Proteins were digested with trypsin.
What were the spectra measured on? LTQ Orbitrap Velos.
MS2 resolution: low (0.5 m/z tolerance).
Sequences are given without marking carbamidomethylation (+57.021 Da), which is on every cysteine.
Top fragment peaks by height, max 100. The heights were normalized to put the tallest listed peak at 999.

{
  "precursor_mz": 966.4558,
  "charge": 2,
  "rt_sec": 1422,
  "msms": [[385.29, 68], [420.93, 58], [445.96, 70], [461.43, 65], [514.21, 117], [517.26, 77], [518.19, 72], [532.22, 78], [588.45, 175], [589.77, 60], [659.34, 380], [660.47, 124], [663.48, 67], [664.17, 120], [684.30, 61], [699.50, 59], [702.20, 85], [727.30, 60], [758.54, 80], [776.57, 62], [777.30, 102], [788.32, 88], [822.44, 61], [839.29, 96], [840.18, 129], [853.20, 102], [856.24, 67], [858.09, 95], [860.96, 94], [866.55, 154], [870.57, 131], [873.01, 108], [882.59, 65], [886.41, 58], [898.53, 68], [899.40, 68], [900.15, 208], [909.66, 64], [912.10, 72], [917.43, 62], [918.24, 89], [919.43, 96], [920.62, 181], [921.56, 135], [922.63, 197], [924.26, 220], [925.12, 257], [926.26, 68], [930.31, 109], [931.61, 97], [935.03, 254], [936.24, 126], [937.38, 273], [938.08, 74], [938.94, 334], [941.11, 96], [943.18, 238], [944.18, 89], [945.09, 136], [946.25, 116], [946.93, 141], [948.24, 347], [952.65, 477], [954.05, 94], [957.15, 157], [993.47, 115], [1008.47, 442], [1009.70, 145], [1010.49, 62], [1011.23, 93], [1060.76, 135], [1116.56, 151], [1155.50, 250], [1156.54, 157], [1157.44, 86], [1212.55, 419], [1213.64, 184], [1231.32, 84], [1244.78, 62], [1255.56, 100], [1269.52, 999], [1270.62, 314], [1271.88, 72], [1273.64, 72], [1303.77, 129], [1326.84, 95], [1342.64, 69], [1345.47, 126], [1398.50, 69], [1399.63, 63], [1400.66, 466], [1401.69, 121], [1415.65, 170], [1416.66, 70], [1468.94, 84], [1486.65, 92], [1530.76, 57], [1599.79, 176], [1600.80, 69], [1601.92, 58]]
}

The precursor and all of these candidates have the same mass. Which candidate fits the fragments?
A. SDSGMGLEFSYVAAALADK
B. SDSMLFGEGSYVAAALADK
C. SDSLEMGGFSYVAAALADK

SDSLEMGGFSYVAAALADK, listed as C. Matching b and y ions: 18 for A, 18 for B and 22 for C.

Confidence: secure, 99%
Explained peaks: 385.29 is b_4-H2O | 461.43 is y_9++ | 514.21 is b_5-H2O | 517.26 is y_5 | 532.22 is b_5 | 588.45 is y_6 | 659.34 is y_7 | 660.47 is y_7 13C | 702.20 is b_7-H2O | 758.54 is y_8 | 777.30 is b_8 | 924.26 is b_9 | 993.47 is b_10-H2O | 1008.47 is y_10 | 1011.23 is b_10 | 1155.50 is y_11 | 1156.54 is y_11 13C | 1212.55 is y_12 | 1213.64 is y_12 13C | 1255.56 is b_12-H2O | 1269.52 is y_13 | 1270.62 is y_13 13C | 1273.64 is b_12 | 1400.66 is y_14 | 1401.69 is y_14 13C | 1415.65 is b_14 | 1416.66 is b_14 13C | 1486.65 is b_15 | 1599.79 is b_16 | 1600.80 is b_16 13C